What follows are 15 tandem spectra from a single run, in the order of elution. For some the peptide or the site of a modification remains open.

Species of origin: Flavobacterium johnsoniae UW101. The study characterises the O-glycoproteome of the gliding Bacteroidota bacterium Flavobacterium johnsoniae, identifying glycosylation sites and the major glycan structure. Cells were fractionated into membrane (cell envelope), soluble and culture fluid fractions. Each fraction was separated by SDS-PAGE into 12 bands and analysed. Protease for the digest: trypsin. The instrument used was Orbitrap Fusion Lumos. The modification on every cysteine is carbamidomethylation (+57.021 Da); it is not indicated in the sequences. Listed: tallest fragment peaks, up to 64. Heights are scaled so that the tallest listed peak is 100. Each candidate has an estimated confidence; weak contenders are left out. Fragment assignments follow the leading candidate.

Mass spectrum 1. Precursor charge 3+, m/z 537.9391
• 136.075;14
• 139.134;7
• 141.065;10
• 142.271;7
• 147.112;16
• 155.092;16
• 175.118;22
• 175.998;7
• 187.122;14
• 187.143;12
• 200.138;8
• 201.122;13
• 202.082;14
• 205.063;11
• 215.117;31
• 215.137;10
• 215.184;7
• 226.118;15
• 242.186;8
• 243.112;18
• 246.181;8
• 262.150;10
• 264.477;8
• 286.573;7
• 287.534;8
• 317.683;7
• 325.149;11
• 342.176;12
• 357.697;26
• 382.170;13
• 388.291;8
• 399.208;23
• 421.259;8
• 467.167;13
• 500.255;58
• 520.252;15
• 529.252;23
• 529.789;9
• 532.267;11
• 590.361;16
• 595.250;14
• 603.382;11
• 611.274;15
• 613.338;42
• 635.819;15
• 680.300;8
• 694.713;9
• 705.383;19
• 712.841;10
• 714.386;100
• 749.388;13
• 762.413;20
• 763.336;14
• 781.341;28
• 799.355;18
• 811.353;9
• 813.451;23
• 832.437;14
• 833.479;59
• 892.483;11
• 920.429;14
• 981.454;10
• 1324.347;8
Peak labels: 175.118 = y1+; 187.143 = int. TL-CO; 200.138 = a2+; 201.122 = int. TV; 215.137 = int. TL; 262.150 = y2+; 325.149 = b3-NH3+; 342.176 = b3+; 357.697 = y6++; 399.208 = y3+; 500.255 = y4+; 532.267 = p-NH3+++; 611.274 = b6+; 613.338 = y5+; 635.819 = y12++; 680.300 = b7-H2O+; 712.841 = y14-NH3++; 714.386 = y6+; 781.341 = b8-H2O+; 799.355 = b8+; 813.451 = y7+; 981.454 = b10-H2O+
Proposed sequence: (ac)-KGNPGDSTVTLTHSR
Confidence: 90%
Monoisotopic mass: 1610.8012 Da
Measured neutral mass: 1610.795 Da
Order taken from the database: K1-N3, P4-D6, S7-T8

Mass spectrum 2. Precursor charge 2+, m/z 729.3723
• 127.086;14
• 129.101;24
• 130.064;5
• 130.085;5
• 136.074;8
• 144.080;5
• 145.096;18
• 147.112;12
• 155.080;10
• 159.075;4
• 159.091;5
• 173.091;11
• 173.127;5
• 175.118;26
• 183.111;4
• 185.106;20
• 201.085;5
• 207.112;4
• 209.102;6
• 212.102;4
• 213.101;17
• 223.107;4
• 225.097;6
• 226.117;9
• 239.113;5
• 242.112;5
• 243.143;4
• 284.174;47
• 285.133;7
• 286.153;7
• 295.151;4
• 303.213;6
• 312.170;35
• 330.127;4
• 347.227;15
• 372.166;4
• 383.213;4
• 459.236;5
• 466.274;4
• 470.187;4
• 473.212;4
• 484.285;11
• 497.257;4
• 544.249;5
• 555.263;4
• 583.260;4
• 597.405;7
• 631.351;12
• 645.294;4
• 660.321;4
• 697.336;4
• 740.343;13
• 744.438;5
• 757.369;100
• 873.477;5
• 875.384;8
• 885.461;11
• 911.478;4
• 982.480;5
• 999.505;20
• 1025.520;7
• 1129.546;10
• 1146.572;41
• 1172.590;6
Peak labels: 136.074 = Imm-Y; 159.091 = Imm-W; 175.118 = y1+; 209.102 = int. AH; 243.143 = int. NK; 284.174 = a2+; 295.151 = y2-NH3+; 312.170 = b2+; 383.213 = y3+; 459.236 = b3+; 497.257 = y4+; 555.263 = b4-H2O+; 583.260 = int. PYNAH; 660.321 = y5+; 740.343 = y6-NH3+; 757.369 = y6+; 885.461 = y7+; 982.480 = y8-NH3+; 999.505 = y8+; 1129.546 = b9-NH3+; 1146.572 = b9+
Proposed sequence: (+26)-VWFNKPYNAHR
Confidence: 90%
Monoisotopic mass: 1456.7364 Da
Measured neutral mass: 1456.730 Da
Order taken from the database: V1-W2

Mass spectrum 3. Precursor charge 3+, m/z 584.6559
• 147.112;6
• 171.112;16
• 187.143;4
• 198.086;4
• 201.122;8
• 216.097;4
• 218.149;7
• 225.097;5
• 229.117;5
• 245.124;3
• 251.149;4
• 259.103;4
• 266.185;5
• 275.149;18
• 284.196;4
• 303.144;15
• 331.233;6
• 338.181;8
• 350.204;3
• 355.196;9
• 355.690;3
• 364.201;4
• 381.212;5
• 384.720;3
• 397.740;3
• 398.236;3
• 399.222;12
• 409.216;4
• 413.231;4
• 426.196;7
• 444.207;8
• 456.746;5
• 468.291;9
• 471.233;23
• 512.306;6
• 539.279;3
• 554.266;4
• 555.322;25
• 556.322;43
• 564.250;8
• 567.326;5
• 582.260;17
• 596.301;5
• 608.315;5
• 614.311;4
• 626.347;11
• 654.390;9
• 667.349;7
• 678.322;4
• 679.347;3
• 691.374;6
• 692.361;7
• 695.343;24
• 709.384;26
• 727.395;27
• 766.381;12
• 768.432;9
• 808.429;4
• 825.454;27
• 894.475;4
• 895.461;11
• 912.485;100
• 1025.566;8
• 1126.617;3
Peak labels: 147.112 = y1+; 198.086 = int. NT-H2O; 201.122 = y2-NH3+; 216.097 = int. NT; 218.149 = y2+; 225.097 = int. SH; 229.117 = int. DI; 251.149 = int. HI; 259.103 = int. SGN; 266.185 = b2-H2O+; 284.196 = b2+; 331.233 = y3+; 338.181 = int. SHI; 355.196 = b6-H2O++; 355.690 = b6-NH3++; 364.201 = b6++; 381.212 = b3-H2O+; 384.720 = y7++; 399.222 = b3+; 409.216 = int. SHIA; 413.231 = y8++; 444.207 = int. DINT; 456.746 = y9++; 468.291 = y4+; 512.306 = b4+; 555.322 = y5+; 626.347 = b5+; 654.390 = y6+; 709.384 = b6-H2O+; 727.395 = b6+; 768.432 = y7+; 808.429 = y8-NH3+; 825.454 = y8+; 894.475 = y9-H2O+; 895.461 = y9-NH3+; 912.485 = y9+; 1025.566 = y10+; 1126.617 = y11+
Proposed sequence: (ac)-LKDINTISGNVSHIAK
Confidence: 90%
Monoisotopic mass: 1750.9577 Da
Measured neutral mass: 1750.946 Da
Order taken from the database: L1-K2

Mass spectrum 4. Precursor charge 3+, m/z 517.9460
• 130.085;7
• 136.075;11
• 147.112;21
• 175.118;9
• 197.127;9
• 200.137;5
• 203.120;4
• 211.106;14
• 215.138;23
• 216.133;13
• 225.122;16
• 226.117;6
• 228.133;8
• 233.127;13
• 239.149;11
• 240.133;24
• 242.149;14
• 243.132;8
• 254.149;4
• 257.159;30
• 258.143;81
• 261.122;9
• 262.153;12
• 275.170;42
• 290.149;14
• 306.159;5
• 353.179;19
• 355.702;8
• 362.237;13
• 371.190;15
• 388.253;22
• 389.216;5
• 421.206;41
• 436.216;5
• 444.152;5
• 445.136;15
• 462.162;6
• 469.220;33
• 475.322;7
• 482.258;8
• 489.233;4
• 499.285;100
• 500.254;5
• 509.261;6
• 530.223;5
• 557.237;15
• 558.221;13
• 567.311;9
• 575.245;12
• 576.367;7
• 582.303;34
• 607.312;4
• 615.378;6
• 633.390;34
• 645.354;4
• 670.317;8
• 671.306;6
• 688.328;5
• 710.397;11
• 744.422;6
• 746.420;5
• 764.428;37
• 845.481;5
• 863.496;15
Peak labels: 130.085 = y1-NH3+; 147.112 = y1+; 362.237 = y3+; 444.152 = b4-H2O+; 445.136 = b4-NH3+; 462.162 = b4+; 475.322 = y4+; 489.233 = int. DM(ox)LL; 557.237 = b5-H2O+; 558.221 = b5-NH3+; 575.245 = b5+; 576.367 = y5+; 615.378 = y6-H2O+; 633.390 = y6+; 670.317 = b6-H2O+; 671.306 = b6-NH3+; 688.328 = b6+; 746.420 = y7-H2O+; 764.428 = y7+; 845.481 = y8-H2O+; 863.496 = y8+
Proposed sequence: QADM(ox)LLVMGTISKK selected as M+1
Confidence: 99%
Monoisotopic mass: 1549.8208 Da
Measured neutral mass: 1550.816 Da (M+1 peak)
Order taken from the database: Q1-M4, S12-K13

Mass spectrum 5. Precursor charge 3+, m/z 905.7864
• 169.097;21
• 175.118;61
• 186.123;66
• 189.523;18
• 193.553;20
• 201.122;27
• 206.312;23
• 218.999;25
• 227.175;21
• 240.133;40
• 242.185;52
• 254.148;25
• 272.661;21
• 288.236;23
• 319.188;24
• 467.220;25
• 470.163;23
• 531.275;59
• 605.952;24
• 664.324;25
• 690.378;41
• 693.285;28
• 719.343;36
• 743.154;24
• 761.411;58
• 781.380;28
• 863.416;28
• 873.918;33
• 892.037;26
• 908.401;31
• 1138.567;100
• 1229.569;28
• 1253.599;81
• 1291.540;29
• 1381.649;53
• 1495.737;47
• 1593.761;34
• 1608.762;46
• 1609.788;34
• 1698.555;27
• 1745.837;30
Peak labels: 175.118 = y1+; 242.185 = b2+; 690.378 = y6+; 761.411 = y7+; 1138.567 = y10+; 1253.599 = y11+; 1381.649 = y12+; 1745.837 = y15+
Proposed sequence: IKEGIDDAKHNLQDSFE(me)ASSEVLR
Confidence: 40%
Measured neutral mass: 2714.337 Da

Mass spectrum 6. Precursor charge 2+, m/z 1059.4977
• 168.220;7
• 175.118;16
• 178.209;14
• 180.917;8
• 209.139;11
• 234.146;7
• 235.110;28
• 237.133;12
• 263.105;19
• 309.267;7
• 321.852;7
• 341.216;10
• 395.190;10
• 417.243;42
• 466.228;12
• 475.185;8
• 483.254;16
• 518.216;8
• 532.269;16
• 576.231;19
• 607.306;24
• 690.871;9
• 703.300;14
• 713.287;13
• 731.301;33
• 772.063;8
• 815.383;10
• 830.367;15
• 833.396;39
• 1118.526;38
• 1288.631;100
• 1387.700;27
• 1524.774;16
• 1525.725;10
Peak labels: 175.118 = y1+; 209.139 = int. HV-CO; 235.110 = a2+; 237.133 = int. HV; 263.105 = b2+; 341.216 = int. GIGI; 417.243 = y3+; 475.185 = b4-H2O+; 532.269 = y4+; 576.231 = b5-H2O+; 607.306 = y11-H2O++; 703.300 = a6+; 713.287 = b6-H2O+; 731.301 = b6+; 815.383 = y7-H2O+; 830.367 = b7+; 833.396 = y7+; 1118.526 = y10+; 1288.631 = y12+; 1387.700 = y13+
Proposed sequence: M(diox)VETTHVGIGIDTAEDLER
Confidence: 90%
Monoisotopic mass: 2116.9947 Da
Measured neutral mass: 2116.981 Da
Order taken from the database: M1-V2, E3-H6, G8-I9, G10-D12, T13-E15, L17-E18

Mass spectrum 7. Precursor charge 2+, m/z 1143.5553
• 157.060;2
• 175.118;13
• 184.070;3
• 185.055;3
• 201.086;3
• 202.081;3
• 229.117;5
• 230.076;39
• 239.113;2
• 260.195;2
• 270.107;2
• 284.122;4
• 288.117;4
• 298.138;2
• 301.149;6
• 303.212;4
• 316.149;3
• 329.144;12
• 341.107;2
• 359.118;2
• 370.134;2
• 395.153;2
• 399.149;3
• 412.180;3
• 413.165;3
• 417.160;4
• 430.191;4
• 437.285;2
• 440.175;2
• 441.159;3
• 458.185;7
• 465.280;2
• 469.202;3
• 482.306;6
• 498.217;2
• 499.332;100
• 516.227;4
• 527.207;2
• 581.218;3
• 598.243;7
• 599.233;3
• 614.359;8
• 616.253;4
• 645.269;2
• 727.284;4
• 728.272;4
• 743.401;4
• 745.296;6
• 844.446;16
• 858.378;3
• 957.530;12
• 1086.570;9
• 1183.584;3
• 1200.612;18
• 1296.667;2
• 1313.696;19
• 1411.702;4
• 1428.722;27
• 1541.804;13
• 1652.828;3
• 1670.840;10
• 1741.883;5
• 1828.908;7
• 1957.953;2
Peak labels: 175.118 = y1+; 201.086 = int. AE; 202.081 = a2+; 229.117 = int. VE; 230.076 = b2+; 270.107 = int. ESA-H2O; 288.117 = int. ESA; 298.138 = int. VES-H2O; 301.149 = a3+; 303.212 = y2+; 316.149 = int. VES; 329.144 = b3+; 417.160 = int. ESAE; 430.191 = a4+; 440.175 = b4-H2O+; 441.159 = b4-NH3+; 458.185 = b4+; 482.306 = y4-NH3+; 499.332 = y4+; 527.207 = b5-H2O+; 598.243 = b6-H2O+; 614.359 = y5+; 616.253 = b6+; 727.284 = b7-H2O+; 728.272 = b7-NH3+; 743.401 = y6+; 745.296 = b7+; 844.446 = y7+; 858.378 = b8+; 957.530 = y8+; 1086.570 = y9+; 1183.584 = y10-NH3+; 1200.612 = y10+; 1296.667 = y11-NH3+; 1313.696 = y11+; 1411.702 = y12-NH3+; 1428.722 = y12+; 1541.804 = y13+; 1652.828 = y14-H2O+; 1670.840 = y14+; 1741.883 = y15+; 1828.908 = y16+; 1957.953 = y17+
Proposed sequence: NN(deam)VESAEIDLNEITEDPVKR
Confidence: 75%
Runners-up: N(deam)NVESAEIDLNEITEDPVKR (confidence 20%)
Measured neutral mass: 2285.096 Da

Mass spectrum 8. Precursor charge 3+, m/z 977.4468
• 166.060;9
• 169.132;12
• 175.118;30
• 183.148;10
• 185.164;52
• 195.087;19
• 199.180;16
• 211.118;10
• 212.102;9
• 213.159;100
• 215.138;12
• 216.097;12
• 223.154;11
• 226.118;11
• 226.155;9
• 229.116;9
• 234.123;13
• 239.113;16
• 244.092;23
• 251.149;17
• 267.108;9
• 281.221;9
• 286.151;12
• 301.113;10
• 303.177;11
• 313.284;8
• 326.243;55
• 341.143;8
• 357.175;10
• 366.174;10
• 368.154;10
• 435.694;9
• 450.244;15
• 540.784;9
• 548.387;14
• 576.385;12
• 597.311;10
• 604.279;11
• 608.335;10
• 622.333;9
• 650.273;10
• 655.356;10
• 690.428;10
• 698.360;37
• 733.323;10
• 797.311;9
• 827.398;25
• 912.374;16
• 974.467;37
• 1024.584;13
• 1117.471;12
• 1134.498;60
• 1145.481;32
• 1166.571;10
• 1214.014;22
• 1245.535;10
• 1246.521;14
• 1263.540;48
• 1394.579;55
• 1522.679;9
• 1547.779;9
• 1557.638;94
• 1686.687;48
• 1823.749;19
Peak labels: 175.118 = y1+; 185.164 = a2+; 195.087 = int. HG; 211.118 = int. TH-CO; 212.102 = int. GGP; 213.159 = b2+; 223.154 = int. LH-CO; 226.118 = int. GPA; 239.113 = int. TH; 251.149 = int. LH; 267.108 = int. HE; 286.151 = y2-NH3+; 303.177 = y2+; 326.243 = b3+; 368.154 = int. THE; 450.244 = y3+; 548.387 = a5+; 576.385 = b5+; 597.311 = y4+; 622.333 = b12++; 690.428 = b7+; 698.360 = y5+; 827.398 = y6+; 912.374 = y13++; 974.467 = y7+; 1117.471 = y8-NH3+; 1134.498 = y8+; 1245.535 = y9-H2O+; 1246.521 = y9-NH3+; 1263.540 = y9+; 1394.579 = y10+; 1557.638 = y11+; 1686.687 = y12+; 1823.749 = y13+
Proposed sequence: VLLLHGGPAM(ox)THEYMECFETFFQR selected as M+1
Confidence: 95%
Monoisotopic mass: 2928.3397 Da
Measured neutral mass: 2929.319 Da (M+1 peak)
Order taken from the database: V1-L2, L4-H5, P8-T11

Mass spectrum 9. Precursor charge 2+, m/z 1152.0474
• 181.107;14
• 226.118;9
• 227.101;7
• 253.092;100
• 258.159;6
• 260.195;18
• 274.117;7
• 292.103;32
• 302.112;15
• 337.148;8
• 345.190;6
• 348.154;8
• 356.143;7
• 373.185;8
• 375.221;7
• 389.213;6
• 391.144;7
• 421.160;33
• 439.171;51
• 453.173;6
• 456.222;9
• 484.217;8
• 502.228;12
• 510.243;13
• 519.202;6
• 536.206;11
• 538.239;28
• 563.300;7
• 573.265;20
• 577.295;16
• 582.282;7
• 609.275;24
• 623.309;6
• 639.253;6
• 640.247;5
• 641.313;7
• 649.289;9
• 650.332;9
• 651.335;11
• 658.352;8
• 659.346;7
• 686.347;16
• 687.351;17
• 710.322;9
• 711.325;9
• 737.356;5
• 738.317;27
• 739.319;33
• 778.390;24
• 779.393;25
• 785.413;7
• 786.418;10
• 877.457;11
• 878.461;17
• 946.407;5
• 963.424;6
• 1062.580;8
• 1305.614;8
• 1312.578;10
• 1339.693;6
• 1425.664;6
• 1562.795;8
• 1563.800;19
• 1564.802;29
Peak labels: 226.118 = int. PGA; 253.092 = b2+; 260.195 = y2+; 348.154 = int. AFE; 373.185 = int. PGAF; 375.221 = y3+; 391.144 = int. SSTD; 421.160 = b3-H2O+; 439.171 = b3+; 502.228 = int. PGAFE; 510.243 = a4+; 538.239 = b4+; 563.300 = y5+; 573.265 = int. PGAFEA; 609.275 = b5+; 650.332 = y6+; 651.335 = y6+ 13C; 710.322 = a6+; 711.325 = a6+ 13C; 738.317 = b6+; 739.319 = b6+ 13C; 778.390 = y8+; 779.393 = y8+ 13C; 877.457 = y9+; 878.461 = y9+ 13C; 963.424 = b9+; 1562.795 = y16+; 1563.800 = y16+ 13C; 1564.802 = y16+ 13C2
Proposed sequence: HDWVAEPGAFEAIVGASSTDIK selected as M+3
Confidence: 90%
Monoisotopic mass: 2299.1121 Da
Measured neutral mass: 2302.080 Da (M+3 peak)
Order taken from the database: H1-D2, P7-A9, F10-I13, G15-A16, S18-T19, I21-K22

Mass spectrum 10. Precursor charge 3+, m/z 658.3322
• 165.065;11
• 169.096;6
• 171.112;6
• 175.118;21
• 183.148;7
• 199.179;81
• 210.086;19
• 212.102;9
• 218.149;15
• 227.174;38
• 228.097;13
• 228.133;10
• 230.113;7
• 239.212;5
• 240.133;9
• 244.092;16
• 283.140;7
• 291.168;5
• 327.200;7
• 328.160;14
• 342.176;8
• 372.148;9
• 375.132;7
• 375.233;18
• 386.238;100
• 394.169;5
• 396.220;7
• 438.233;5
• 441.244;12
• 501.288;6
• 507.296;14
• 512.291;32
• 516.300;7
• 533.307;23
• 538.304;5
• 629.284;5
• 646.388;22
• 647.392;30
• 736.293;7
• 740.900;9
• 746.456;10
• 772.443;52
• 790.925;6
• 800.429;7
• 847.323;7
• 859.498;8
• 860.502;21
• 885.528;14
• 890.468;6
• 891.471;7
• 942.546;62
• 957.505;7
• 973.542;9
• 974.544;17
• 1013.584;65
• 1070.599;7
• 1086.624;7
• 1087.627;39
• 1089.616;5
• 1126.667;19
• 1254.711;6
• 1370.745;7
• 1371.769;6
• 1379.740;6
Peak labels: 175.118 = y1+; 244.092 = b3+; 372.148 = int. QDQ; 375.132 = b4+; 375.233 = y3+; 507.296 = y9++; 512.291 = y4+; 740.900 = y13-NH3++; 772.443 = y6+; 790.925 = y14-H2O++; 847.323 = b8+; 885.528 = y7+; 942.546 = y8+; 1013.584 = y9+; 1126.667 = y10+
Proposed sequence: (fo)-ASGMTQDQLAGILFHSLR
Confidence: 85%
Monoisotopic mass: 1971.9836 Da
Measured neutral mass: 1971.975 Da
Order taken from the database: A1-G3, T5-Q8, L13-F14, S16-L17

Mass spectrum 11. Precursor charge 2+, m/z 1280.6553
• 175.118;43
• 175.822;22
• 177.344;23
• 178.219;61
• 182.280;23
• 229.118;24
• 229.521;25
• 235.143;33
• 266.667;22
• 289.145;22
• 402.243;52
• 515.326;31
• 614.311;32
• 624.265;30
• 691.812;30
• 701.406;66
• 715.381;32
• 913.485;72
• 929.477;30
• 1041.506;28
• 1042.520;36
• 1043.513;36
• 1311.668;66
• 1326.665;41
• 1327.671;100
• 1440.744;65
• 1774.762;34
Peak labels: 175.118 = y1+; 235.143 = a2+; 402.243 = y4+; 515.326 = y5+; 701.406 = y6+; 929.477 = y8+; 1043.513 = y9+; 1327.671 = y12+; 1440.744 = y13+
Proposed sequence: YVINTSTNNIIGNINP(ox)DWIGGIR
Confidence: 25%
Runners-up: YVINTSTNNIIGNINPDW(ox)IGGIR (confidence 15%)
Measured neutral mass: 2559.296 Da

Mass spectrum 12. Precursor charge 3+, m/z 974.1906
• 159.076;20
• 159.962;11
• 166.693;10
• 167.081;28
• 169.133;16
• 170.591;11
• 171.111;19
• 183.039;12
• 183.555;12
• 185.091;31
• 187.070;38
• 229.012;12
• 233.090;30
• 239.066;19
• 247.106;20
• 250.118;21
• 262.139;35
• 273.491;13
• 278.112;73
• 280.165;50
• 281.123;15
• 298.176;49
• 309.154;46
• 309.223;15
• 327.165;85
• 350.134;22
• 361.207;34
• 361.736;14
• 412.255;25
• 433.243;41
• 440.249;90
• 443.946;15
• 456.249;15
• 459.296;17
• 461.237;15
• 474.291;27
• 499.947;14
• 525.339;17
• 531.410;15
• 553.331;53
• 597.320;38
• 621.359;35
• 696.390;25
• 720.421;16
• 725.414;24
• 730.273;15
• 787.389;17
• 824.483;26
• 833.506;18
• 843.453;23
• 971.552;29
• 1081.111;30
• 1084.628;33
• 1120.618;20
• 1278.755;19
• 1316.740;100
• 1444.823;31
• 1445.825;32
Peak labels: 159.076 = a2+; 187.070 = b2+; 262.139 = y2+; 280.165 = int. PSL-H2O; 298.176 = int. PSL; 309.154 = int. PTQ-H2O; 327.165 = int. PTQ; 350.134 = b3+; 361.207 = y3+; 412.255 = int. KPVS; 440.249 = int. PTQL; 459.296 = int. VFLV; 461.237 = int. PSLY; 474.291 = y4+; 553.331 = int. PTQLI; 597.320 = int. PVSGE(me)L; 621.359 = y5+; 720.421 = y6+; 833.506 = y7+; 1120.618 = y10+; 1316.740 = y12+; 1444.823 = y13+; 1445.825 = y13+ 13C
Proposed sequence: GEYNPSLYPTQLIKPVSGE(me)LVFLVDK
Confidence: 40%
Measured neutral mass: 2919.550 Da

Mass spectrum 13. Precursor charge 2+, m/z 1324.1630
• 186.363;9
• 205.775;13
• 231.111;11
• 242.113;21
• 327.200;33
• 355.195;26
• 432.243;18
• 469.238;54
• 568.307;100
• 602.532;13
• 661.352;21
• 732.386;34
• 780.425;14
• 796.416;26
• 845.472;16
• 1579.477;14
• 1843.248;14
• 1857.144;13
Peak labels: 242.113 = b3+; 327.200 = a4+; 355.195 = b4+; 432.243 = y4+; 469.238 = b5+; 568.307 = b6+; 661.352 = y6+; 732.386 = y7+; 796.416 = b8+; 845.472 = y8+
Proposed sequence: (+26)-TGGINVIDLANINSCSFIATQDLGK
Confidence: 40%
Measured neutral mass: 2646.311 Da

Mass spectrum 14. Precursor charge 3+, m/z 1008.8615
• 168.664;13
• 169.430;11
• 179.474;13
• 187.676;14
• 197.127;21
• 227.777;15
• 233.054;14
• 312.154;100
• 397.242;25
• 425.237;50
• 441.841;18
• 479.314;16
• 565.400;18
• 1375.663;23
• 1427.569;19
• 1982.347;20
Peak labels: 197.127 = b2+; 312.154 = b3+; 397.242 = a4+; 425.237 = b4+; 1375.663 = y12+
Proposed sequence: (+26)-IGDIIFTGTPAGVGPVKPNDVLEGFLEDK
Confidence: 40%
Measured neutral mass: 3023.563 Da

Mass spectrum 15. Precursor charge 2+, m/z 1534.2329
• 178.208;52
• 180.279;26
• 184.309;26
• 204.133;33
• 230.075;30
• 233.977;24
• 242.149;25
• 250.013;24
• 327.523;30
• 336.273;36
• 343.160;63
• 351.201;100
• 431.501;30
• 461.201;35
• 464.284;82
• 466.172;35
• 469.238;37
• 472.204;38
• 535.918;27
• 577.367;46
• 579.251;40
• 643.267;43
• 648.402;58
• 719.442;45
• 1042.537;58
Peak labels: 204.133 = y2+; 230.075 = b2+; 343.160 = b3+; 351.201 = y3+; 464.284 = y4+; 466.172 = int. CYAA; 472.204 = b4+; 577.367 = y5+; 643.267 = b6+; 648.402 = y6+; 719.442 = y7+; 1042.537 = y9+
Proposed sequence: NDIENGYGYVLTENESILCYAAIIFGK selected as M+1
Confidence: 90%
Monoisotopic mass: 3065.4692 Da
Measured neutral mass: 3066.451 Da (M+1 peak)
Order taken from the database: N1-D2, N5-G6, Y7-L18, C19-Y20, G26-K27